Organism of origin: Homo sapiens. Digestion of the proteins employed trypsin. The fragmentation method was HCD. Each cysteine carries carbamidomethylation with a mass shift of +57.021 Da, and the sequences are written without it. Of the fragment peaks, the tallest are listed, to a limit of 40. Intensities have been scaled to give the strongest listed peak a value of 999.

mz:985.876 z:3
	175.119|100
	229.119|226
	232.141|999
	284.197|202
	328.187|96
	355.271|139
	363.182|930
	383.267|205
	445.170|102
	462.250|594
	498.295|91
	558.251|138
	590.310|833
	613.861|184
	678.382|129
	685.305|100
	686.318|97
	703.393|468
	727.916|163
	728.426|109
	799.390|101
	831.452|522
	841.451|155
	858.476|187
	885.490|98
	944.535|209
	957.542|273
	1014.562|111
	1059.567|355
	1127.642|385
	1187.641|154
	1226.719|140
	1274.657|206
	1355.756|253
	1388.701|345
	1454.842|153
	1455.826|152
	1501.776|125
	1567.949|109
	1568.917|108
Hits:
- LGLVFDNVVGIVEVINSQDIQIQVMGR (confidence 0.99)
Modifications: none; Elemental formula: C131H219N35O40S; Theoretical neutral mass: 2954.5899 Da; Intensity explained: 83%; Source protein: Adenylyl cyclase-associated protein 2 (CAP2, P40123); Protein positions: 381-407; Species: Homo sapiens; Order not fixed by the main ion series: L1-L3, F5-V8, S17-Q18
Explained peaks: 175.119 (y1), 229.119 (int(VE)), 232.141 (y2), 284.197 (b3), 328.187 (int(VEV)), 355.271 (a4), 363.182 (y3), 383.267 (b4), 445.170 (int(NSQD)), 462.250 (y4), 590.310 (y5), 703.393 (y6), 831.452 (y7), 841.451 (b8-NH3), 858.476 (b8), 944.535 (y8), 957.542 (b9), 1014.562 (b10), 1059.567 (y9), 1127.642 (b11), 1226.719 (b12), 1274.657 (y11), 1355.756 (b13), 1388.701 (y12), 1454.842 (b14), 1501.776 (y13)